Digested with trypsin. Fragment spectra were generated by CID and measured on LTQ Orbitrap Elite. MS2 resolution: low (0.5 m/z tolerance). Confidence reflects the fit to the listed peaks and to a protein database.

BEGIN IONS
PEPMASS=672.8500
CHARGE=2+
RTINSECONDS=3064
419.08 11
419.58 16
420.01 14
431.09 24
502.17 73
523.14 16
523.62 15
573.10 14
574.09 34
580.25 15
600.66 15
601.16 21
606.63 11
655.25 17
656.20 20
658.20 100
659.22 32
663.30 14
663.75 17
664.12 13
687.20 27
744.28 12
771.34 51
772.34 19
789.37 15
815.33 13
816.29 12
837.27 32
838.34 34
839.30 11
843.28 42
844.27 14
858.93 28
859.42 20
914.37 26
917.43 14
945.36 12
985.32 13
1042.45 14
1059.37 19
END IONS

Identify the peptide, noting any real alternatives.
MVEDVIGVAQQR
Reliability: firm
Alternatives: none

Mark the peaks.
658.20 y6; 502.17 y4; 771.34 y7; 843.28 b8; 574.09 b5; 659.22 y6 13C; 687.20 b6; 914.37 b9; 431.09 y3; 601.16 y5; 772.34 y7 13C; 663.75 precursor-H2O^2+; 1042.45 b10; 844.27 b8 13C; 815.33 a8; 985.32 y9; 744.28 b7

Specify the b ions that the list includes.
b5, b6, b7, b8, b9 and b10.

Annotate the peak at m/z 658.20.
m/z 658.20 = y6; the last 6 residues (GVAQQR), charge 1+.